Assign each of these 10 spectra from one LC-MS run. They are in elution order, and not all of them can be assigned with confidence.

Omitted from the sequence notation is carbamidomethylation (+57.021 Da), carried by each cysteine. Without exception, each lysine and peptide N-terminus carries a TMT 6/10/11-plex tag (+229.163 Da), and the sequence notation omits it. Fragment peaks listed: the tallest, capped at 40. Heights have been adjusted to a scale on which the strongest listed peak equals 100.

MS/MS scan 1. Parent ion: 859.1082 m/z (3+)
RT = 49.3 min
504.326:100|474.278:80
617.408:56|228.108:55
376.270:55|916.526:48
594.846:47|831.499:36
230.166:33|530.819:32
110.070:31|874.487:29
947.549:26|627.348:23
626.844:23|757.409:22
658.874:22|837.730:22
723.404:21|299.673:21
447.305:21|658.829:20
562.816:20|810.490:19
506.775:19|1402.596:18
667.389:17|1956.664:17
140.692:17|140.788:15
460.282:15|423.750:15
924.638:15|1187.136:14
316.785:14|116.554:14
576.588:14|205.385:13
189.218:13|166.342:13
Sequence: no peptide assigned

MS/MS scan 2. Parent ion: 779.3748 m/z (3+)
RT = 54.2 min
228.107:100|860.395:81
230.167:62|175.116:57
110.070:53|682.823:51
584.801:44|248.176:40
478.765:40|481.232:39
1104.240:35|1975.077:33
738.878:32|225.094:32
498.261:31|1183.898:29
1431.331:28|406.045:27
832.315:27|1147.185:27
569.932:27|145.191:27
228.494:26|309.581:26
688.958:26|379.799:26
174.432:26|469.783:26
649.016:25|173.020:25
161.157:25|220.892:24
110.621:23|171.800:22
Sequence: RAQELEMEM[+15.9949]LSSTSPPER [speculative]; RAQELEM[+15.9949]EMLSSTSPPER [speculative]
Ion assignments (top candidate): 175.116 = y(1); 230.167 = whole tag; 478.765 = b(6)^2; 481.232 = y(4)-17; 498.261 = y(4); 860.395 = y(8)

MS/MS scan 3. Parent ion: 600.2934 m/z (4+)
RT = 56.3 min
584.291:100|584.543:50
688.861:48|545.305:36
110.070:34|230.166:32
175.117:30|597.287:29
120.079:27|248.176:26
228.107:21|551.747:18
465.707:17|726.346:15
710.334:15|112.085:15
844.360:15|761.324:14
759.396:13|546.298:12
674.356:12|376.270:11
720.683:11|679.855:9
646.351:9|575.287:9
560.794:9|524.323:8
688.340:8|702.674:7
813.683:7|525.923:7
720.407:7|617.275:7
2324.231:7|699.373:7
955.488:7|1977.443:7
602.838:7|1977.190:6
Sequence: SIDVDRGFLSGPM[+15.9949]GSGMRDR [tentative]
Ion assignments: 112.085 = immonium R-17; 120.079 = immonium F; 175.117 = y(1); 545.305 = b(3); 617.275 = y(5)-17; 679.855 = b(11)-18^2; 688.861 = b(11)^2; 759.396 = b(5); 761.324 = y(7)-17; 955.488 = b(7)-17

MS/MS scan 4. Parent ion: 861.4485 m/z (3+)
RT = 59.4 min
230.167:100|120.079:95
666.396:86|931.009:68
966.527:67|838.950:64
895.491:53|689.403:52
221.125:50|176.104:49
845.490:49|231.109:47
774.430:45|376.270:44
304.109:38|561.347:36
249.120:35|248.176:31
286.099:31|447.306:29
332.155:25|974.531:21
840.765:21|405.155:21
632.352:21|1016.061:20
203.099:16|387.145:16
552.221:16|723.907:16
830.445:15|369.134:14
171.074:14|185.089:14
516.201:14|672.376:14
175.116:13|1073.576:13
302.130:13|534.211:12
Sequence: not identified

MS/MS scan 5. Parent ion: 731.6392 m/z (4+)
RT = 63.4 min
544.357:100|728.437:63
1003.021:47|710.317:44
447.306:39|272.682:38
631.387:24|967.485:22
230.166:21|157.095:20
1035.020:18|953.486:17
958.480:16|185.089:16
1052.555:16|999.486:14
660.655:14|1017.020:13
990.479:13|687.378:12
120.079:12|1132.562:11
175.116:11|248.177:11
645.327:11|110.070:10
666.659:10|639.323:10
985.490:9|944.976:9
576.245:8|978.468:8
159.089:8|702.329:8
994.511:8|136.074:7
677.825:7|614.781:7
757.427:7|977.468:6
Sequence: not identified

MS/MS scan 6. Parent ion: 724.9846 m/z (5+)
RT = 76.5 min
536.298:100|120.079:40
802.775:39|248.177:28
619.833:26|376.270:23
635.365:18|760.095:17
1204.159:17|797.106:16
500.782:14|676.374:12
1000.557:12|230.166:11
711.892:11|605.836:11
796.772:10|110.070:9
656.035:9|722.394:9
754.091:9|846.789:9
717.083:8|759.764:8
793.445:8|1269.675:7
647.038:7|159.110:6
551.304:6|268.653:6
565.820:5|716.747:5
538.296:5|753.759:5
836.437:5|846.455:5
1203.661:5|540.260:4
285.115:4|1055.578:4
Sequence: unassigned

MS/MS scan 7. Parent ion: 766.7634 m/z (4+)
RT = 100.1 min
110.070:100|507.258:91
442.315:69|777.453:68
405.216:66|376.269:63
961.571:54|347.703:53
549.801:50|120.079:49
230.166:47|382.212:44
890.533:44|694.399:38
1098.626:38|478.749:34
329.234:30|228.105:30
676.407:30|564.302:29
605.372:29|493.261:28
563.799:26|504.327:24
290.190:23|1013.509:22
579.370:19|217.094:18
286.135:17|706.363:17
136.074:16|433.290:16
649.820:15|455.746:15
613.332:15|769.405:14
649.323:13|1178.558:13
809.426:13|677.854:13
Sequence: not identified

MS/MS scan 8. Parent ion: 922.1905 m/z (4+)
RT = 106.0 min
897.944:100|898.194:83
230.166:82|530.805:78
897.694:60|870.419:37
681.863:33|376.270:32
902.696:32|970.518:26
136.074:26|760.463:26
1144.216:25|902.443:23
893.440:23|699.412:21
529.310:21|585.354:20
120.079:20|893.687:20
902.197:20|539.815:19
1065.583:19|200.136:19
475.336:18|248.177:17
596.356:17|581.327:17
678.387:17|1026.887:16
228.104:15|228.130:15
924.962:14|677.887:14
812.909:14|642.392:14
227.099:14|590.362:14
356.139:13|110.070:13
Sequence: unknown

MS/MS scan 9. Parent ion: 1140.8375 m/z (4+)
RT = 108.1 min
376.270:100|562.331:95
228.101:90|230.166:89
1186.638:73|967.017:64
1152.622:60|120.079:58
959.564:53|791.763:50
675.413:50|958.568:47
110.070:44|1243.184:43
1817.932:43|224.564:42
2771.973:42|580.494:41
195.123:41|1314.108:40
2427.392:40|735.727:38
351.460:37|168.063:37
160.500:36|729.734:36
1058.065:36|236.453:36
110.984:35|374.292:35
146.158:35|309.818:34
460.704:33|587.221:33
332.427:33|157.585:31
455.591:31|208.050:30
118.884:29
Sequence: unidentified

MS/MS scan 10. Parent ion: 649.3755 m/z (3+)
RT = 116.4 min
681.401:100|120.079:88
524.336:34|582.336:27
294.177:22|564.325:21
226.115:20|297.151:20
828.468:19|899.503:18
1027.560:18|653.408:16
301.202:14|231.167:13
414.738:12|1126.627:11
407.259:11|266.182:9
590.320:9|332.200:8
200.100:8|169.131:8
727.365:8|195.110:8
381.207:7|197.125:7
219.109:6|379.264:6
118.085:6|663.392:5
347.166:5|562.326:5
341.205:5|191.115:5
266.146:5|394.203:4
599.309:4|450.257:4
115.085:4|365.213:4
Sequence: no peptide assigned

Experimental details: Species of origin: Mus musculus. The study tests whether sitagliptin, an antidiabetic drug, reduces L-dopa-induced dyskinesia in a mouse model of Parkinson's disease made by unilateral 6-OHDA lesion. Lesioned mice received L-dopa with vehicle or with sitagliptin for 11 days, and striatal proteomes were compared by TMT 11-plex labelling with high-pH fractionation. Recorded for this sample: run type: fraction series; material: striatum; mixed conditions: vehicle + L-dopa and sitagliptin + L-dopa; fraction: fraction 07. For digestion, trypsin was used. These are HCD spectra acquired on Orbitrap Exploris 240.